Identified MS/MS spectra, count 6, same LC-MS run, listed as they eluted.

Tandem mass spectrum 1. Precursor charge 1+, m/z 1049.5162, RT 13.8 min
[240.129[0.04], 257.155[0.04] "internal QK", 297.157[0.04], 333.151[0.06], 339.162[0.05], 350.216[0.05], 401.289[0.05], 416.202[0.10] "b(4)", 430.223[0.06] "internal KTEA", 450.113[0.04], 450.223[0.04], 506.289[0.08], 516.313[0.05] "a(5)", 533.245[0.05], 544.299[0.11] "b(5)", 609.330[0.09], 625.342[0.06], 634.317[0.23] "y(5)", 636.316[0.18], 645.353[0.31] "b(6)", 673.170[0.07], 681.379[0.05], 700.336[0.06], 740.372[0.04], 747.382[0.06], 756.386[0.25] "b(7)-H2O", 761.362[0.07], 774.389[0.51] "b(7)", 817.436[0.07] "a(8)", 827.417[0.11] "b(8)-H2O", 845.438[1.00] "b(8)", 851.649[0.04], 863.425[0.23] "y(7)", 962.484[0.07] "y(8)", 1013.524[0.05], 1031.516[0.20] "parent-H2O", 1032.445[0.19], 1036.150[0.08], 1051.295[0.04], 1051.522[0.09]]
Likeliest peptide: SVTQKTEAW, very strong, 99%
PTMs: none
Share of listed intensity explained: 67%
From protein: Dystrophin (DMD, P11532)
Residues: 635-643
Protein's organism: Homo sapiens
Order not fixed by the main ion series: T3-Q4

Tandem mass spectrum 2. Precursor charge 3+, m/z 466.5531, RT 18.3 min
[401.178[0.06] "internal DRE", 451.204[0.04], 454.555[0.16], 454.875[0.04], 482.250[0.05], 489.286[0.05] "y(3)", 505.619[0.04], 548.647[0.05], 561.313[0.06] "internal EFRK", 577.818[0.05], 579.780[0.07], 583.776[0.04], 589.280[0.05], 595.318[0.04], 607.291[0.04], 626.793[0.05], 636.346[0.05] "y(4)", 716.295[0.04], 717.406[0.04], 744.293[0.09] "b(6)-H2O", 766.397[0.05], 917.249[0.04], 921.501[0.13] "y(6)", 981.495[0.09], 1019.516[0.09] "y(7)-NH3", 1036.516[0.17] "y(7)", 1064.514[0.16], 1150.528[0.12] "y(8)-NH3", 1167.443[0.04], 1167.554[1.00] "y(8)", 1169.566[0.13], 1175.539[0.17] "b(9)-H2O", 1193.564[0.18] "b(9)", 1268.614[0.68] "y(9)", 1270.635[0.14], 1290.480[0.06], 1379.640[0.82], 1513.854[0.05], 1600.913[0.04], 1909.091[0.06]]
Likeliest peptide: ETMDREFRKW, very strong, 99%
PTMs: none
Share of listed intensity explained: 53%
From protein: Histone-lysine N-methyltransferase, H3 lysine-79 specific (DOT1L, Q8TEK3)
Residues: 196-205
Protein's organism: Homo sapiens
Order not fixed by the main ion series: R5-E6, R8-K9

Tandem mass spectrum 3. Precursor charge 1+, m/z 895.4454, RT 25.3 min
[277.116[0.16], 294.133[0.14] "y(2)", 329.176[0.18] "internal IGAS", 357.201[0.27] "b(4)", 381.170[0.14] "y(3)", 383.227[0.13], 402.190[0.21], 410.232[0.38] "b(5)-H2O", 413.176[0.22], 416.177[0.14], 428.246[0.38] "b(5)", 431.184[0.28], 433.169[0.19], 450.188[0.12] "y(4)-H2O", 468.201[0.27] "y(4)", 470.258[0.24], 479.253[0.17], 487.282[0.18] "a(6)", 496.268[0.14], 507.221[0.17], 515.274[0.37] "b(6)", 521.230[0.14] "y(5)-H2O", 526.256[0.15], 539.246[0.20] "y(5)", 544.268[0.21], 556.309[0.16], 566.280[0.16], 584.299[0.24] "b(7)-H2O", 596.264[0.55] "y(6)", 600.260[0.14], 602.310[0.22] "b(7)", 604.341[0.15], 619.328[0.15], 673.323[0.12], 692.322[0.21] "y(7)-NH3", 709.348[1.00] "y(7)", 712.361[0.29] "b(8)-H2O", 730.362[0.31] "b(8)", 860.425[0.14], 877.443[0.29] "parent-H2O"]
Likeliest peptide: SVIGASSQF, very strong, 99%
PTMs: none
Share of listed intensity explained: 63%
From protein: Phosducin-like protein (PDCL, Q13371)
Residues: 220-228
Protein's organism: Homo sapiens
Order not fixed by the main ion series: S1-V2

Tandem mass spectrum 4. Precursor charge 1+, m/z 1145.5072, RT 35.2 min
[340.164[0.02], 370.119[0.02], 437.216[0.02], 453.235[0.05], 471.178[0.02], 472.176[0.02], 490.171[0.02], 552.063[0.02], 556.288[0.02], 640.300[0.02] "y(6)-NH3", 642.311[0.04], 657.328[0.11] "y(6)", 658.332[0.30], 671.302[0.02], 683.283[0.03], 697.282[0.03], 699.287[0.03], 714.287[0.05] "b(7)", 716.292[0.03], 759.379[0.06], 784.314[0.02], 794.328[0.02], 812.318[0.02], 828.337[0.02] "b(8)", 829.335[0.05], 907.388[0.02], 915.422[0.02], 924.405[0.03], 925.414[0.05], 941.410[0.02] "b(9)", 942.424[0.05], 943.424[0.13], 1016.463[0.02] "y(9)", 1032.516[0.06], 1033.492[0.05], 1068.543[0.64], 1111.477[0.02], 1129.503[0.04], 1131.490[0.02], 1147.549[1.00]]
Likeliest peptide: EEETPGANLW, strong, 90%
PTMs: none
Share of listed intensity explained: 7%
Order not fixed by the main ion series: E2-T4, P5-A7

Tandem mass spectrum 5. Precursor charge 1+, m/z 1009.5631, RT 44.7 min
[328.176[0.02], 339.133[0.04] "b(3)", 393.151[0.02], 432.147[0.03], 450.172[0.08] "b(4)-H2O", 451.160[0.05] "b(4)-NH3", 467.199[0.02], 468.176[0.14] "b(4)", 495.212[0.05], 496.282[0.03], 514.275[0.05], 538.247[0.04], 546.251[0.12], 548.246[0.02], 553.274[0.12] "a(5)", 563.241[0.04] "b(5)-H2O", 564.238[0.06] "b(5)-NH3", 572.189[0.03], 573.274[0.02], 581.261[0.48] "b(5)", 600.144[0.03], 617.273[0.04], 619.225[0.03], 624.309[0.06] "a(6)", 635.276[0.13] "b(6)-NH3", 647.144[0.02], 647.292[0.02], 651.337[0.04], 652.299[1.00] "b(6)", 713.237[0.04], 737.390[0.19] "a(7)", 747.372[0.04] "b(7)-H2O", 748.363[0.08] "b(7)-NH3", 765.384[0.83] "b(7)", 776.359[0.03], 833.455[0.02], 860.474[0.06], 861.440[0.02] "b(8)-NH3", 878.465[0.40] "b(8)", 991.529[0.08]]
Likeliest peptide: NHSELAILL, very strong, 99%
PTMs: none
Share of listed intensity explained: 81%
From protein: Cyclin-dependent kinase 13 (CDK13, Q14004)
Residues: 1088-1096
Protein's organism: Homo sapiens
Order not fixed by the main ion series: N1-S3

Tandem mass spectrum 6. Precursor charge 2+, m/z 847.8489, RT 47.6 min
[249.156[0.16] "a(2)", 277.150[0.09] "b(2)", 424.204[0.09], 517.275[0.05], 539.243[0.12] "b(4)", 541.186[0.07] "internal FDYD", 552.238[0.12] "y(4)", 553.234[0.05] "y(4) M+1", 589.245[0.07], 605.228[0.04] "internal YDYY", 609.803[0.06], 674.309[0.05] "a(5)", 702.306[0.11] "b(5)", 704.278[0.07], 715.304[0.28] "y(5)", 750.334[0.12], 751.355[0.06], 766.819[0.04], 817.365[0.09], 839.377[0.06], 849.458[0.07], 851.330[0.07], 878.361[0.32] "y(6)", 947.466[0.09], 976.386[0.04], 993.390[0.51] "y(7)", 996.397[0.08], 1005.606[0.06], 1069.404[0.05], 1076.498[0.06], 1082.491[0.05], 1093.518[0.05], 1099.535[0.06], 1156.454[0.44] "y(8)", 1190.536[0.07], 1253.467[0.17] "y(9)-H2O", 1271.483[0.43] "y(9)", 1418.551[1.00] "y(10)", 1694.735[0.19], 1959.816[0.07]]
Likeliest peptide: YIFDYDYYRDDF, very strong, 99%
PTMs: none
Share of listed intensity explained: 70%
From protein: RNA-binding protein Raly (RALY, Q9UKM9)
Residues: 112-123
Protein's organism: Homo sapiens
Order not fixed by the main ion series: Y1-I2, R9-F12

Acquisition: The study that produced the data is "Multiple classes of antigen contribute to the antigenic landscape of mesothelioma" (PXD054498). Species sampled: Homo sapiens. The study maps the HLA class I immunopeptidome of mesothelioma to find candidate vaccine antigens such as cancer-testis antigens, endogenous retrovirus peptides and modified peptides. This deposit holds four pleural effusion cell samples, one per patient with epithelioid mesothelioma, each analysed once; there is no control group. Sample conditions: material: pleural effusion cells; clinical group: epithelioid malignant pleural mesothelioma; extract: HLA class I peptides (W6/32 immunoprecipitation). Digestion protocol: none (no protease). The instrument used was Bruker Daltonics timsTOF series.